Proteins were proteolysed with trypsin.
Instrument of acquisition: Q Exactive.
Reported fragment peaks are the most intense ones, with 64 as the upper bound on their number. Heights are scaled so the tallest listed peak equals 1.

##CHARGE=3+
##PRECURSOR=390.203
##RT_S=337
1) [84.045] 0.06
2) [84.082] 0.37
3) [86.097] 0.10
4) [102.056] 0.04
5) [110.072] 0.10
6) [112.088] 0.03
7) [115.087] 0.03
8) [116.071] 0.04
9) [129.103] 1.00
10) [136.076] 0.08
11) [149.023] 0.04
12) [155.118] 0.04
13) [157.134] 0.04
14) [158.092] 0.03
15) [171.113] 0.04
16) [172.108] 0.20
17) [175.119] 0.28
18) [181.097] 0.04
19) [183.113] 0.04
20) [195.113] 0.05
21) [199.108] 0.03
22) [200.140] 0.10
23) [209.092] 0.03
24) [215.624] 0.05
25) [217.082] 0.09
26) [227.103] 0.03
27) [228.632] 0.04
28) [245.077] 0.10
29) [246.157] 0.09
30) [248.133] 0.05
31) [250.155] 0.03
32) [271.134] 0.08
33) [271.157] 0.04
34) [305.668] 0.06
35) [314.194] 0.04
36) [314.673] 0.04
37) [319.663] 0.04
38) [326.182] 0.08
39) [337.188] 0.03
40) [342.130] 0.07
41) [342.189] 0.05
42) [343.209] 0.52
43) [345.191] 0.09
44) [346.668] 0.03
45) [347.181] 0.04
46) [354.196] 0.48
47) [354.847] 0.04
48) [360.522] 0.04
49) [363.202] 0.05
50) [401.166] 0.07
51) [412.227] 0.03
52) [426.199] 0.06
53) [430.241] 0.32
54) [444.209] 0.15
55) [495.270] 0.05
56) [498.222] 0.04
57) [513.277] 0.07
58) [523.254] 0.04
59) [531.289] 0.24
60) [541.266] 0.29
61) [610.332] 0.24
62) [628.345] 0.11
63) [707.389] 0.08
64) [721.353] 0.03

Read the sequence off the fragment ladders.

A precursor at m/z 390.203 with charge 3+ means a neutral mass of 1167.587 Da.

y series, read from the C-terminus, beginning at water plus a proton (19.018):
y1 175.119: +156.101 = R
y2 246.157: +71.038 = A
y3 343.209: +97.052 = P
y4 430.241: +87.032 = S
y5 531.289: +101.048 = T
y6 628.345: +97.056 = P
From the final y ion to the full peptide (MH+): 540.25 = a gap that this step does not resolve

b ions, from the N-terminus, starting at a proton (1.007):
b2 200.140: +199.133 = a gap that could be A + K
b4 444.209: +244.069 = a gap that could be D + E, or M(+15.99) + P
b5 541.266: +97.057 = P

What the steps support is <199.133><244.069>PPTSPAR; they leave the rest open.

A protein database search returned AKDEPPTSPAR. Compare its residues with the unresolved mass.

AK accounts for the 199.133 gap (calc. 199.132).
DE accounts for the 244.069 gap (calc. 244.070).
The peptide's calculated mass is 1167.588 Da.

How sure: 95%
Peak identities:
ion	m/z
y_1	175.119
y_2	246.157
y_3	343.209
y_3++	172.108
y_4	430.241
y_4++	215.624
y_5	531.289
y_6	628.345
y_6++	314.673
y_7++	363.202
b_2	200.140
b_4	444.209
b_5	541.266
b_5++	271.134
b_6++	319.663
y_1-NH3	158.092
y_3-NH3	326.182
y_4-H2O	412.227
y_5-H2O	513.277
y_6-H2O	610.332
y_6-H2O++	305.668
y_7-H2O	707.389
y_7-H2O++	354.196
b_2-NH3	183.113
b_4-H2O	426.199
b_5-H2O	523.254
b_7-H2O	721.353
internal-PT-CO	171.113
internal-PT-H2O	181.097
internal-PP	195.113
internal-PT	199.108
internal-EP-H2O	209.092
internal-DE-CO	217.082
internal-EP	227.103
internal-DE	245.077
internal-DEP	342.130
imm. E-H2O	84.045
imm. K-NH3	84.082
imm. E	102.056
imm. R-NH3	112.088